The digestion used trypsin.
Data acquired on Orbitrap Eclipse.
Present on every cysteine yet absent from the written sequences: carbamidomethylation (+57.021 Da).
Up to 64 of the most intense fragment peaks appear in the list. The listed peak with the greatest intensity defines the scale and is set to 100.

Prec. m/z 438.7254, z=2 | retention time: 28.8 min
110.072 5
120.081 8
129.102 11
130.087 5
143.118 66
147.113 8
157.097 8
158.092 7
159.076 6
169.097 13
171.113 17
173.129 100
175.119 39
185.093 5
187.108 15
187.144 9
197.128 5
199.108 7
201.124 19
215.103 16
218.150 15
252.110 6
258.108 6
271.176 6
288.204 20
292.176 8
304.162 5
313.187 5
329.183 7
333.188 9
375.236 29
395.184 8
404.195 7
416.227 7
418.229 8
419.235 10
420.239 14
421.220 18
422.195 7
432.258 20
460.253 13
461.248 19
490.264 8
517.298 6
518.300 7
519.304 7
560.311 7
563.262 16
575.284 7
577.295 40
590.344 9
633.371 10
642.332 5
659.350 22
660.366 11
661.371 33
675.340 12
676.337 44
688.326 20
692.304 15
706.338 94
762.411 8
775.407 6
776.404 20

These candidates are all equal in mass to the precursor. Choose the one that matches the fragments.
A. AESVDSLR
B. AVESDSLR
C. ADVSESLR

Choose B, AVESDSLR. b and y ions that find a matching peak: 4 for A, 7 for B and 3 for C.

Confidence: high
What each peak is: 175.119 is y1 +R; 288.204 is y2 +L; 375.236 is y3 +S; 490.264 is y4 +D; 577.295 is y5 +S; 706.338 is y6 +E; 171.113 is b2 +AV; 158.092 is y1-NH3; 271.176 is y2-NH3; 688.326 is y6-H2O; 143.118 is a2